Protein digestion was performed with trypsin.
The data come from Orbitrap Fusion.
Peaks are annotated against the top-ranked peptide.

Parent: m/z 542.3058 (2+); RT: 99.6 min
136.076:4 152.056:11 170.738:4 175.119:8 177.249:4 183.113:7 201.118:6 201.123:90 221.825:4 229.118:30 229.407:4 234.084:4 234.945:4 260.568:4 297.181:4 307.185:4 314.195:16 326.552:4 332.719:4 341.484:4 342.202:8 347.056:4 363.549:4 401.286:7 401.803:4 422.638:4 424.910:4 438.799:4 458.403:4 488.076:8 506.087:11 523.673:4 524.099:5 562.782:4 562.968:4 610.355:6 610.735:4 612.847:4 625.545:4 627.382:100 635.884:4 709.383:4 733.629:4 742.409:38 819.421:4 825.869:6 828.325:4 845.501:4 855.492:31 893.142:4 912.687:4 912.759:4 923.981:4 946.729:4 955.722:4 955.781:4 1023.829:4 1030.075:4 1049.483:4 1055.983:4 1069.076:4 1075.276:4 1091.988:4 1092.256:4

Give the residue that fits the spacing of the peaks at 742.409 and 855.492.
The interval measures 113.083 and matches leucine or isoleucine (L/I), residue mass 113.084.

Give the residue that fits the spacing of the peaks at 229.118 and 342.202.
The spacing comes out at 113.084. That corresponds to leucine or isoleucine (L/I), residue mass 113.084.

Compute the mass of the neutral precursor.
Subtract 1.00728 from the m/z and multiply the result by 2: 1082.597 Da.

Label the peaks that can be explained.
y1 +R = 175.119, y3 +LL = 401.286, y5 +PE = 627.382, y5 2+ = 314.195, y6 +D = 742.409, y7 +L = 855.492, b2 +DL = 229.118, b3 +L = 342.202, y5-NH3 = 610.355, a2 = 201.123

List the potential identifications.
DLLDPELLR
Confidence in the match: 99%